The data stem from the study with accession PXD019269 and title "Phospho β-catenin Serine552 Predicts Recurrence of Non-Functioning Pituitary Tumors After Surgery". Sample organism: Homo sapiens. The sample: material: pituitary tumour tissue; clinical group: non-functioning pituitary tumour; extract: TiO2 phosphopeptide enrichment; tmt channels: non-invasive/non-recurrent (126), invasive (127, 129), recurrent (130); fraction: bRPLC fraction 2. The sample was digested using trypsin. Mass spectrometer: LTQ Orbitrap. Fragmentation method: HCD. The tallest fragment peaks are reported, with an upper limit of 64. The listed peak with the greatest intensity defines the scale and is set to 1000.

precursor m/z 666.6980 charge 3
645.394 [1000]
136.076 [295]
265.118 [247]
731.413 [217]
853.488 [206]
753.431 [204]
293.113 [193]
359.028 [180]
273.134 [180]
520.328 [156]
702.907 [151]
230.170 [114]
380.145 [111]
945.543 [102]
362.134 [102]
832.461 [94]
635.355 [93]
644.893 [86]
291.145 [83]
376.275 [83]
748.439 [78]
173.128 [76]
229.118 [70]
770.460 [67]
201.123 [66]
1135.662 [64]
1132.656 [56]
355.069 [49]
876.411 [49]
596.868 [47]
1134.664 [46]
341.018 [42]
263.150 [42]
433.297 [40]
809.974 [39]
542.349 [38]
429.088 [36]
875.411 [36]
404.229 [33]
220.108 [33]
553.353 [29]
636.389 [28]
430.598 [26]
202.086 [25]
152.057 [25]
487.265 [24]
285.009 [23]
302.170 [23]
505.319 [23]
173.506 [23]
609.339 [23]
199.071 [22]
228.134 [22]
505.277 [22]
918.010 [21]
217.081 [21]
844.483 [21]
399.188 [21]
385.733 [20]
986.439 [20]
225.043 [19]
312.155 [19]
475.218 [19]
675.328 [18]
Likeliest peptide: YESLTDPSK[TMT6plex]LDSGK[TMT6plex]
Match probability: 99%
Chemical formula: C82[13C]8H146N18[15N]2O30
Calculated monoisotopic mass: 1997.0723 Da
Precursor mass error: -0.1 ppm
Share of listed intensity explained: 71%
Cleavages seen: 13 of 13
Measured neutral mass: 1997.072 Da
Order not fixed by the main ion series: none
Explained peaks:
645.394 [1000] y8(2+)
136.076 [295] Imm-Y
265.118 [247] a2
731.413 [217] y5-NH3
853.488 [206] y12(2+)
753.431 [204] y10(2+)
293.113 [193] b2
359.028 [180] ?
273.134 [180] ?
520.328 [156] y3
702.907 [151] y9(2+)
230.170 [114] intact tag
380.145 [111] b3
945.543 [102] ?
362.134 [102] b3-H2O
832.461 [94] ?
635.355 [93] y4
644.893 [86] ?
291.145 [83] ?
376.275 [83] y1
748.439 [78] y5
173.128 [76] int. SL-CO
229.118 [70] int. LD
770.460 [67] int. PSK[TMT6plex]LD
201.123 [66] int. SL
1135.662 [64] ?
1132.656 [56] ?
355.069 [49] ?
876.411 [49] ?
596.868 [47] y7(2+)
1134.664 [46] ?
341.018 [42] ?
263.150 [42] ?
433.297 [40] y2
809.974 [39] y11(2+)
542.349 [38] int. PSK[TMT6plex]
429.088 [36] ?
875.411 [36] ?
404.229 [33] ?
220.108 [33] ?
553.353 [29] y6(2+)
636.389 [28] y8-H2O(2+)
430.598 [26] ?
202.086 [25] ?
152.057 [25] ?
487.265 [24] ?
285.009 [23] ?
302.170 [23] int. SLT
505.319 [23] ?
173.506 [23] ?
609.339 [23] ?
199.071 [22] int. ES-H2O
228.134 [22] ?
505.277 [22] ?
918.010 [21] y13(2+)
217.081 [21] int. ES
844.483 [21] y12-H2O(2+)
399.188 [21] ?
385.733 [20] ?
986.439 [20] ?
225.043 [19] ?
312.155 [19] ?
475.218 [19] b4-H2O
675.328 [18] ?